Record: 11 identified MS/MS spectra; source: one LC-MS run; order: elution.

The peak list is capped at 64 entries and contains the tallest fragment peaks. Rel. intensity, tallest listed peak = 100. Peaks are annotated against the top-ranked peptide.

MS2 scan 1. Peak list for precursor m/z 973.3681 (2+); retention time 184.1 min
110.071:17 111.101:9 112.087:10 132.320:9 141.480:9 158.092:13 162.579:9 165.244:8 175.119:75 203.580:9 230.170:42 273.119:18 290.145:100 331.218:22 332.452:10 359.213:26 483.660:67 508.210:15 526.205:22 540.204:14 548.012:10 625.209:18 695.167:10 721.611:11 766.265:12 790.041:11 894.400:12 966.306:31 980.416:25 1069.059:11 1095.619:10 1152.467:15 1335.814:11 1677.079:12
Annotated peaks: y1 +R (175.119), y2 +D (290.145), y5 +C[Methylthio]AD (625.209), y8 +LLE (980.416), y10 +GD (1152.467), b1 +[TMT6plex]-E (359.213), b2 +C[Methylthio] (508.210), b6 (966.306), b7(2+) +L (540.204), y1-NH3 (158.092), y2-NH3 (273.119), a1 (331.218), immonium H (110.071), immonium R-NH3 (112.087), intact tag (230.170)
Putative peptide: [TMT6plex]-EC[Methylthio]C[Methylthio]HGDLLEC[Methylthio]ADDR (prob. 99%)
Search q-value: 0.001 | Precursor neutral mass: 1944.722 Da

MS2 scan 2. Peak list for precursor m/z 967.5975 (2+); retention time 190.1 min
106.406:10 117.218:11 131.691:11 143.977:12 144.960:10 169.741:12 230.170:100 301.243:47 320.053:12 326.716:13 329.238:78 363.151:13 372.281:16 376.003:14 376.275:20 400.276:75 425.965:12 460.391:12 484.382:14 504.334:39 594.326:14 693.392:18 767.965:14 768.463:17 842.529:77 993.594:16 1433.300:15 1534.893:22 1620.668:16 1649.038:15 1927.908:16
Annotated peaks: y1 +K[TMT6plex] (376.275), y2 +Q (504.334), y5 +PQI (842.529), y12(2+) (767.965), b1 +[TMT6plex]-V (329.238), b2 +A (400.276), b8 (993.594), a1 (301.243), a2 (372.281), int(PPGLTQ) (594.326), intact tag (230.170), y12(2+) 13C (768.463)
Putative peptide: [TMT6plex]-VAPPGLTQVPQIQK[TMT6plex] (prob. 90%)
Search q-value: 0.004 | Precursor neutral mass: 1933.180 Da

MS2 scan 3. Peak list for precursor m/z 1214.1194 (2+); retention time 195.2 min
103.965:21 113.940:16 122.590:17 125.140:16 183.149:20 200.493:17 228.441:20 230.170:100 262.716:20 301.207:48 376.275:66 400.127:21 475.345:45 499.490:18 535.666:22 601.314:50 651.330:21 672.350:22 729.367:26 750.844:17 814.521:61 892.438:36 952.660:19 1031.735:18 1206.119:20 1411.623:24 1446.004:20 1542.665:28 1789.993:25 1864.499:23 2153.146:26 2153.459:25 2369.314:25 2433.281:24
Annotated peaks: y1 +K[TMT6plex] (376.275), y2 +V (475.345), y5 +PIE (814.521), b1 +[TMT6plex]-A (301.207), b4 +AND (601.314), b5 +A (672.350), b6 +G (729.367), b7 +Y (892.438), b11 (1411.623), b12 +M (1542.665), intact tag (230.170)
Putative peptide: [TMT6plex]-AANDAGYFNEEMAPIEVK[TMT6plex] (prob. 99%)
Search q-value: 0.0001 | Precursor neutral mass: 2426.224 Da

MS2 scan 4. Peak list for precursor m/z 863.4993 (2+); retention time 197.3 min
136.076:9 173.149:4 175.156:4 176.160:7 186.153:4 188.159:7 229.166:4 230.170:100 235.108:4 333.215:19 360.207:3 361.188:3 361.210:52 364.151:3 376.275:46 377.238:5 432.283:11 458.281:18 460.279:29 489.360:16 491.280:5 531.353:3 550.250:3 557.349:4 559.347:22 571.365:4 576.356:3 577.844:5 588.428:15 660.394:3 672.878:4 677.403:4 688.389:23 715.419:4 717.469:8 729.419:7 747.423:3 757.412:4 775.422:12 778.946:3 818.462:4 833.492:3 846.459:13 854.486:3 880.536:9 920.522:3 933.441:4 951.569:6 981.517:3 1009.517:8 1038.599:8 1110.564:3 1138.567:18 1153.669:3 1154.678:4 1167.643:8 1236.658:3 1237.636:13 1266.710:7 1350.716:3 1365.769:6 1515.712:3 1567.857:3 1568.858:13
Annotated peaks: y1 +K[TMT6plex] (376.275), y2 +I (489.360), y3 +V (588.428), y4 +E (717.469), y5 +Y (880.536), y6 +A (951.569), y7 +S (1038.599), y8 +E (1167.643), y9 +V (1266.710), y10 +V (1365.769), b1 +[TMT6plex]-M (361.210), b2 +V (460.279), b3 +V (559.347), b4 +E (688.389), b5 +S (775.422), b6 +A (846.459), b7 +Y (1009.517), b8 +E (1138.567), b9 +V (1237.636), b10 +I (1350.716), b5-H2O (757.412), a1 (333.215), a2 (432.283), a3 (531.353), a4 (660.394), a5 (747.423), a6 (818.462), a8 (1110.564), prec-H2O(2+) (854.486), int(AY) (235.108), int(AYE) (364.151), immonium Y (136.076), intact tag (230.170)
Putative peptide: [TMT6plex]-MVVESAYEVIK[TMT6plex] (prob. 99%)
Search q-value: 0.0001 | Precursor neutral mass: 1724.984 Da

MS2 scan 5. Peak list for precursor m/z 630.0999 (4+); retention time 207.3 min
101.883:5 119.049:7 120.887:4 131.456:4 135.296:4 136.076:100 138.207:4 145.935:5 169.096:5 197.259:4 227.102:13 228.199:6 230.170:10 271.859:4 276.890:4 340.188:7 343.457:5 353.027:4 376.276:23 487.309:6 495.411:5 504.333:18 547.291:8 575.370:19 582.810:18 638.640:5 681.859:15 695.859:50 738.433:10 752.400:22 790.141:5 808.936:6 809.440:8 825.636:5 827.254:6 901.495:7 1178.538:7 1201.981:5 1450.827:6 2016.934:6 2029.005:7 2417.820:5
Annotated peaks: y1 +K[TMT6plex] (376.276), y2 +Q (504.333), y3 +A (575.370), y4 +Y (738.433), y5 +Y (901.495), b6(2+) (547.291), b7(2+) +A (582.810), b9(2+) +PE (695.859), b10(2+) +L (752.400), b11(2+) +L (808.936), y2-NH3 (487.309), int(AP) (169.096), int(PE) (227.102), int(PEL) (340.188), immonium Y (136.076), intact tag (230.170), b11(2+) 13C (809.440)
Putative peptide: [TMT6plex]-RHPYFYAPELLYYAQK[TMT6plex] (prob. 99%)
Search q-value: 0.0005 | Precursor neutral mass: 2516.370 Da

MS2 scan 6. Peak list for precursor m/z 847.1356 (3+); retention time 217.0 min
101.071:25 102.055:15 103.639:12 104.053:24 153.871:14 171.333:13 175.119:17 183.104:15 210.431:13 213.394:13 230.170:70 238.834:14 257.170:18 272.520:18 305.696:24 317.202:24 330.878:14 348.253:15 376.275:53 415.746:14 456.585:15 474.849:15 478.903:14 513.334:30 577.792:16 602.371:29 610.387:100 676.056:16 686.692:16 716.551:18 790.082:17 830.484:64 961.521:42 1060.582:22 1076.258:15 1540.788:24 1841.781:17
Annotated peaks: y1 +K[TMT6plex] (376.275), y2 +H (513.334), y2(2+) (257.170), y3 +P (610.387), y3(2+) (305.696), b1 +[TMT6plex]-S (317.202), b4 +IAT (602.371), b6 +VE (830.484), b7 +M (961.521), b8 +V (1060.582), immonium Q (101.071), immonium E (102.055), immonium M (104.053), intact tag (230.170)
Putative peptide: [TMT6plex]-SIATVEMVVDGATGQQLPHK[TMT6plex] (prob. 90%)
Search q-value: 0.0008 | Precursor neutral mass: 2538.385 Da

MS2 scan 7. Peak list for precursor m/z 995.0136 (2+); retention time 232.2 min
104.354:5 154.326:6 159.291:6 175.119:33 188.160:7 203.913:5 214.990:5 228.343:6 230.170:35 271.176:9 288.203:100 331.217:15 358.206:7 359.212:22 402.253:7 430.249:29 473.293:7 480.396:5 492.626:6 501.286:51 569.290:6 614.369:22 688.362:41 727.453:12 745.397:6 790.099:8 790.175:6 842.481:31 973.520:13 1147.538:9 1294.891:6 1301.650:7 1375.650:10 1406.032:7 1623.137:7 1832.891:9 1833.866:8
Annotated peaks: y1 +R (175.119), y2 +L (288.203), y6 (688.362), y10 (1147.538), y12 +LD (1375.650), b1 +[TMT6plex]-E (359.212), b2 +A (430.249), b3 +A (501.286), b4 +L (614.369), b5 +L (727.453), b6 +D (842.481), b7 +M (973.520), b10 +VND (1301.650), y2-NH3 (271.176), a1 (331.217), a2 (402.253), a3 (473.293), intact tag (230.170)
Putative peptide: [TMT6plex]-EAALLDMVNDGVEDLR (prob. 99%)
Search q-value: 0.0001 | Precursor neutral mass: 1988.013 Da

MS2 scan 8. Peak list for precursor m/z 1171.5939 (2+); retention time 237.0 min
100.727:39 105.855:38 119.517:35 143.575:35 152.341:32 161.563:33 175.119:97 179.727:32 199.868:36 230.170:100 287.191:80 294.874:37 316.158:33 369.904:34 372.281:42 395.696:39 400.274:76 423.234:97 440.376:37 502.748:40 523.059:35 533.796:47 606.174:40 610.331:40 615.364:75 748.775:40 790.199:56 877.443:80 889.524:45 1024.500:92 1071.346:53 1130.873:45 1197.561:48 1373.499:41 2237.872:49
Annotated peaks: y1 +R (175.119), y3 +TF (423.234), y10 (1024.500), b1 +[TMT6plex]-G (287.191), b2 +I (400.274), b4 +TN (615.364), b6 +LC[Methylthio] (877.443), a2 (372.281), intact tag (230.170)
Putative peptide: [TMT6plex]-GITNLC[Methylthio]VIGGDGSLTGADTFR (prob. 90%)
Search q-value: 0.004 | Precursor neutral mass: 2341.173 Da

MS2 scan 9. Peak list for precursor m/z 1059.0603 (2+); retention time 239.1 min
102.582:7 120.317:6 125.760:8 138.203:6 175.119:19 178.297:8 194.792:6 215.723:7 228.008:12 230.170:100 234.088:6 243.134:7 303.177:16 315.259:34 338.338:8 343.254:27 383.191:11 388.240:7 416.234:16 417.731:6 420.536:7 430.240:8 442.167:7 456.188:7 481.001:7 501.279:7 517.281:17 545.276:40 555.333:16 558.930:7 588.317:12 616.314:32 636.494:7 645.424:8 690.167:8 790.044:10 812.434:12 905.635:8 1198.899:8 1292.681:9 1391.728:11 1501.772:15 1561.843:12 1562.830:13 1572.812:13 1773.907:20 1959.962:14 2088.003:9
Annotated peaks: y1 +R (175.119), y2 +Q (303.177), b2 +[TMT6plex]-GE (416.234), b3 +E (545.276), b4 +A (616.314), b6 +PV (812.434), a2 (388.240), a3 (517.281), a4 (588.317), intact tag (230.170)
Putative peptide: [TMT6plex]-GEEAPVIVGSALC[Methylthio]ALEQR (prob. 90%)
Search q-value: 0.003 | Precursor neutral mass: 2116.106 Da

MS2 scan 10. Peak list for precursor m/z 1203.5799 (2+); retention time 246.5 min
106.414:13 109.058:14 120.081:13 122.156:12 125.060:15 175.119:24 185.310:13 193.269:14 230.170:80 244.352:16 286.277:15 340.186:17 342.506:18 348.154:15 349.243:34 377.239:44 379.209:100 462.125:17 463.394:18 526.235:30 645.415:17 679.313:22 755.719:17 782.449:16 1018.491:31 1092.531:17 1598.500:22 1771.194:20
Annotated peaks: y1 +R (175.119), y3 +GF (379.209), y6 +QGD (679.313), y9 +PLE (1018.491), b1 +[TMT6plex]-F (377.239), b2 +C[Methylthio] (526.235), a1 (349.243), int(PLE) (340.186), immonium F (120.081), intact tag (230.170)
Putative peptide: [TMT6plex]-FC[Methylthio]PAGVYEFVPLEQGDGFR (prob. 90%)
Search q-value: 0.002 | Precursor neutral mass: 2405.145 Da

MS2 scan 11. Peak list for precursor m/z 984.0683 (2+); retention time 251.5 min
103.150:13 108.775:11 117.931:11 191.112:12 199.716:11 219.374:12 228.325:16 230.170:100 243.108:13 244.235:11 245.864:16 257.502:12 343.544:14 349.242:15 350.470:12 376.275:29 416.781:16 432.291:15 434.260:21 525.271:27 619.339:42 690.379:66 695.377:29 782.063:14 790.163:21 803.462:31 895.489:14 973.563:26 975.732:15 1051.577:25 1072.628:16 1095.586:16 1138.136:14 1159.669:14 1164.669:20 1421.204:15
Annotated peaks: y1 +K[TMT6plex] (376.275), y2 +C[Methylthio] (525.271), y4 +AV (695.377), y6 +SL (895.489), y8 +GV (1051.577), y9 +L (1164.669), b2 +[TMT6plex]-FG (434.260), b4 +AN (619.339), b5 +A (690.379), b6 +I (803.462), b8 +LG (973.563), b9 +V (1072.628), b10 +S (1159.669), a1 (349.242), int(GAN) (243.108), intact tag (230.170)
Putative peptide: [TMT6plex]-FGANAILGVSLAVC[Methylthio]K[TMT6plex] (prob. 99%)
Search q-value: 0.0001 | Precursor neutral mass: 1966.122 Da

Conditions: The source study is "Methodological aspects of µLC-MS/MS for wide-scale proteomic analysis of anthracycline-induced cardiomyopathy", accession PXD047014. The sample was taken from Oryctolagus cuniculus. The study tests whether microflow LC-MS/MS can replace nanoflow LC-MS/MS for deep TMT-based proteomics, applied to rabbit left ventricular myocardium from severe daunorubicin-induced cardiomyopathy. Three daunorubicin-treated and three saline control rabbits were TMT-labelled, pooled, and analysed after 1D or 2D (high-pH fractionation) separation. LV myocardium lysed in SDC/urea, TCEP/MMTS, acetone precipitation, Lys-C/trypsin digestion, TMT 10-plex labelling and pooling, high-pH reversed-phase fractionation, microflow (HALO C18, 1 mm) or nanoflow LC on Q Exactive Plus, positive mode MS2. Conditions of this sample: strain: New Zealand White; material: left ventricular myocardium; tmt channels: daunorubicin-treated and saline control, 3 animals each. Digest: trypsin. Fragmentation mode: HCD.